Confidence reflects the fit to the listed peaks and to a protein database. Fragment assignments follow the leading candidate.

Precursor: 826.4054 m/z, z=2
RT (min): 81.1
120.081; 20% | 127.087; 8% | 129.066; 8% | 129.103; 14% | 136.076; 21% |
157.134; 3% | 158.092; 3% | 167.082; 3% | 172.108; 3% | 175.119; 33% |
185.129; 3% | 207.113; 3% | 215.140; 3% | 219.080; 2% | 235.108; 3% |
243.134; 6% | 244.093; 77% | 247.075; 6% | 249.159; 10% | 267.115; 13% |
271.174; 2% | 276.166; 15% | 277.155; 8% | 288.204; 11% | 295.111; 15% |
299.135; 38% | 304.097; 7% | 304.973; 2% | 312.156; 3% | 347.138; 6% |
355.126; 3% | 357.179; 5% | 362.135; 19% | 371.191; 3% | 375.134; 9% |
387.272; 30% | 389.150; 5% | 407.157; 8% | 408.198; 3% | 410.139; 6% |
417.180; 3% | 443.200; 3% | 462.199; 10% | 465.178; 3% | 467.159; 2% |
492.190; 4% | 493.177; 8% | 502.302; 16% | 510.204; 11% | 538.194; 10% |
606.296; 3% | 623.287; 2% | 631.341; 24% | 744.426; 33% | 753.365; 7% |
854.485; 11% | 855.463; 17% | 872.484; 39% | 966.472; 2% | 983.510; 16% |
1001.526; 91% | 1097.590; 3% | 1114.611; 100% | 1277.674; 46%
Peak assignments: none
Possible sequences: not identified
Observed mass: 1650.796 Da

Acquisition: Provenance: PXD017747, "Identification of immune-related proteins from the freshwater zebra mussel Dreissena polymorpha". The sample was taken from Dreissena polymorpha. Digest: trypsin. Acquisition instrument: Q Exactive HF.